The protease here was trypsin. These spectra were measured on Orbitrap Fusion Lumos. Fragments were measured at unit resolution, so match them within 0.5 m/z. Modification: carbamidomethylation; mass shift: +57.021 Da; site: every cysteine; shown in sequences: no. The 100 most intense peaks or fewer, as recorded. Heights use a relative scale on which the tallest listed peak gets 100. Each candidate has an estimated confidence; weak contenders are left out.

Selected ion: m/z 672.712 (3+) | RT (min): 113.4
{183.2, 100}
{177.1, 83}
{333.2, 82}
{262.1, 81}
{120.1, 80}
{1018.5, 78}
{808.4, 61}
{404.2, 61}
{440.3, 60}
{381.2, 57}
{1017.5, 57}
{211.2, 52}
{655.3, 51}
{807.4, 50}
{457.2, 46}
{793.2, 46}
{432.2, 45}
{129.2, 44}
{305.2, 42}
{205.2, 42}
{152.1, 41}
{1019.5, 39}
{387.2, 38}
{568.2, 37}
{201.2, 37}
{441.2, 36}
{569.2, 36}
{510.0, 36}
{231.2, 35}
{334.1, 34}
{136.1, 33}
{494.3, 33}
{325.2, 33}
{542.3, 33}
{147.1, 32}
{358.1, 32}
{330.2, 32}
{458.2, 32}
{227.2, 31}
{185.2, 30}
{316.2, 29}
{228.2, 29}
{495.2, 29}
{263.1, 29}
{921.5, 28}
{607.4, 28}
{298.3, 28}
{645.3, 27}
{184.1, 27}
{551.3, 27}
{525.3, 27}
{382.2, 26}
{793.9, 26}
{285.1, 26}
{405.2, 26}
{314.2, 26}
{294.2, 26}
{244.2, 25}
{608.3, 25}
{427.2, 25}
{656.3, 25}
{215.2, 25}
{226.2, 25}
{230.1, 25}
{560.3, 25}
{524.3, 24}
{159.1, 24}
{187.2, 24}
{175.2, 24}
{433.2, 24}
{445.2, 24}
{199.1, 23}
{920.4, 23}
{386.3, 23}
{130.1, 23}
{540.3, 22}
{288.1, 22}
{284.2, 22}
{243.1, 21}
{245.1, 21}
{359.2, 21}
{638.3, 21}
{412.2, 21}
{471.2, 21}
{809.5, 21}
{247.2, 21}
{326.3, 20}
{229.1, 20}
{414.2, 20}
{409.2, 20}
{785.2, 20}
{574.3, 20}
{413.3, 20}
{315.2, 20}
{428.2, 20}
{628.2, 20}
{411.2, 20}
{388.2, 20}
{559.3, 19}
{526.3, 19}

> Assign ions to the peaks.
y1 147.1
y2 294.2
y3 381.2
y4 494.3
y5 607.4
y7 807.4
y8 920.4
y9 1017.5
y14²⁺ 793.2
b2 205.2
b3 262.1
b4 333.2
b5 432.2
y1-H2O 129.2
b2-H2O 187.2
b5-H2O 414.2
a2 177.1
immonium F 120.1

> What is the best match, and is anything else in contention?
GFGAVPLNDQPLSLLLSFK [99%]

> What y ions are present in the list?
y1, y2, y3, y4, y5, y7, y8, y9 and y14.